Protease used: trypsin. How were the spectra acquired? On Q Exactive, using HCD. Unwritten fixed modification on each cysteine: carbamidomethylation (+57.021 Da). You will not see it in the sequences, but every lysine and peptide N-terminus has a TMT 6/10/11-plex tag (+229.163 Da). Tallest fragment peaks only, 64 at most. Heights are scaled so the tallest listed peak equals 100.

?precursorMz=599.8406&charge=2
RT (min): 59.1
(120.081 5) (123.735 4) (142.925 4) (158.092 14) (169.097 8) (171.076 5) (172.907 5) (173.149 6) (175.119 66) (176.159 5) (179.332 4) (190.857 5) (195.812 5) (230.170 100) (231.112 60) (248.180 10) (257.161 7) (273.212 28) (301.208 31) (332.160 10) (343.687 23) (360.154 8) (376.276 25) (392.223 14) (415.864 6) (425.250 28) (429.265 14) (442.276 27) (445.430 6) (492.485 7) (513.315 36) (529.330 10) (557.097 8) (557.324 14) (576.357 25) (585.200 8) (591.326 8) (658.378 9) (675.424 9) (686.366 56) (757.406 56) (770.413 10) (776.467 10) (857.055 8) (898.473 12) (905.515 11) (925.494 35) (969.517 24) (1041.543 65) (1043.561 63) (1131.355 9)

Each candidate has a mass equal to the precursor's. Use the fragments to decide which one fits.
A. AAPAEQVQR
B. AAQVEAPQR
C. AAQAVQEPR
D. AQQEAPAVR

Candidate D.

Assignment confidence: high
Fragment assignments:
mz,ion
158.092,y1-NH3+
169.097,int. AP
175.119,y1+
230.170,cleaved tag
257.161,y5++
273.212,a1+
301.208,b1+
425.250,y4-NH3+
429.265,b2+
442.276,y4+
513.315,y5+
529.330,a3+
557.324,b3+
591.326,prec-NH3++
686.366,b4+
757.406,b5+
770.413,y7+
898.473,y8+
925.494,b7+